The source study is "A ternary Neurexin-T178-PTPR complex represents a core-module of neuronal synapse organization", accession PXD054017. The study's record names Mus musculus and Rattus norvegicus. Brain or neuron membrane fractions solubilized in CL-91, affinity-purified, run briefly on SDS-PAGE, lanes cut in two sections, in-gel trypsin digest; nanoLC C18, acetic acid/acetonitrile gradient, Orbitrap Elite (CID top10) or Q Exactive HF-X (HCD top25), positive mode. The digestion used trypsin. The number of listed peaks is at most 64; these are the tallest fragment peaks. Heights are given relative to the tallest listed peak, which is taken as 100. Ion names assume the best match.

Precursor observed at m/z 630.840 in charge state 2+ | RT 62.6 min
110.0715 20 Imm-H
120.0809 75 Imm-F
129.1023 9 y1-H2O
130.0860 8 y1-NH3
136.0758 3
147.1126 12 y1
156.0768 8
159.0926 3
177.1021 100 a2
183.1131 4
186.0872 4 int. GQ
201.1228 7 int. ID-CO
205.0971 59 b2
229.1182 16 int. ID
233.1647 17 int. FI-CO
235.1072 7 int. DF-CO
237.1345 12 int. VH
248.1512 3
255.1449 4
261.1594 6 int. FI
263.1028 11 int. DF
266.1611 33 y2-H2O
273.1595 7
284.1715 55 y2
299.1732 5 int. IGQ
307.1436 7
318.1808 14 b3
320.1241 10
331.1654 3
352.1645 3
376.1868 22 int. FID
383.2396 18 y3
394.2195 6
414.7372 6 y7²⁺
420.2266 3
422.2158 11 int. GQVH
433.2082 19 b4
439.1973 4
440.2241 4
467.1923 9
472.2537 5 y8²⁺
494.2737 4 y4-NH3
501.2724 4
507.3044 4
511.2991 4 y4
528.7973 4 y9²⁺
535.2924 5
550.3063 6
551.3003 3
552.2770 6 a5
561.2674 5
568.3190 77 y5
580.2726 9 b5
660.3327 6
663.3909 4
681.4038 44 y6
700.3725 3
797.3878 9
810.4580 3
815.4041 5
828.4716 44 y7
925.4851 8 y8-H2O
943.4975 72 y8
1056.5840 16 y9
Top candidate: GFIDFIGQVHK (0.99)
Modifications: none
Formula: C60H89N15O15
Intensity explained: 86%
Measured neutral mass: 1259.665 Da
Peptide ends: one end was not made by the enzyme